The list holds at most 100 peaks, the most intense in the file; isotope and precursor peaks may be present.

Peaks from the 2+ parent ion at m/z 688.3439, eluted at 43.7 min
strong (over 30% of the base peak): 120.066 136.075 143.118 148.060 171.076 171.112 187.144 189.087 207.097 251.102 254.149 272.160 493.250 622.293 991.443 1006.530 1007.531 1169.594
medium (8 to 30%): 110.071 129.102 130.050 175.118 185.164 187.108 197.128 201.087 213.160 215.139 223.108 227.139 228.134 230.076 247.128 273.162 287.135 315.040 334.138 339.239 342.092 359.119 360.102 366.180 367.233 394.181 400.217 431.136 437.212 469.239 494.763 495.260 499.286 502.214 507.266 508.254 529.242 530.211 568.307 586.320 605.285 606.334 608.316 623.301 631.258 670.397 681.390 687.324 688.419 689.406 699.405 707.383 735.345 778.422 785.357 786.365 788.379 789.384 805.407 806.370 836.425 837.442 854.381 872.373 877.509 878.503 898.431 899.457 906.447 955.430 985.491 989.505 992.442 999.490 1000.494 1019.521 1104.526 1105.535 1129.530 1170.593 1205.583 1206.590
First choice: GITINAAHVEYST (very high)
Modified residues: none | Molecular formula: C60H94N16O21 | Calculated monoisotopic mass: 1374.6779 Da | Matched intensity: 52% | Bond coverage: 9 of 12 | Source protein: Elongation factor Tu, mitochondrial (TUFM, P49411) | Residues: 108-120 | Species: Homo sapiens | Measured neutral mass: 1374.673 Da
Peak assignments:
- y1, 120.066
- y2, 207.097
- y7, 806.370
- y9, 991.443
- y10, 1104.526
- y11, 1205.583
- b2, 171.112
- b3, 272.160
- b5, 499.286
- b8, 778.422
- b10, 1006.530
- b11, 1169.594
- y2-H2O, 189.087
- b3-H2O, 254.149
- b4-H2O, 367.233
- b10-NH3, 989.505
- b10-H2O++, 494.763
- b10-NH3++, 495.260
- a2, 143.118
- internal-IT-CO, 187.144
- internal-IT-H2O, 197.128
- internal-IT, 215.139
- internal-YS-CO, 223.108
- internal-IN, 228.134
- internal-YS, 251.102
- internal-NAAH, 394.181
- internal-TINA, 400.217
- internal-AHVE, 437.212
- internal-HVEY, 529.242
- Imm-H, 110.071
- Imm-Y, 136.075
- b3 M+1, 273.162
- y9 M+1, 992.442
- b10 M+1, 1007.531
- y10 M+1, 1105.535
- b11 M+1, 1170.593
- y11 M+1, 1206.590

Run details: Sample source (organism): Homo sapiens. The technique used to fragment the peptides was HCD.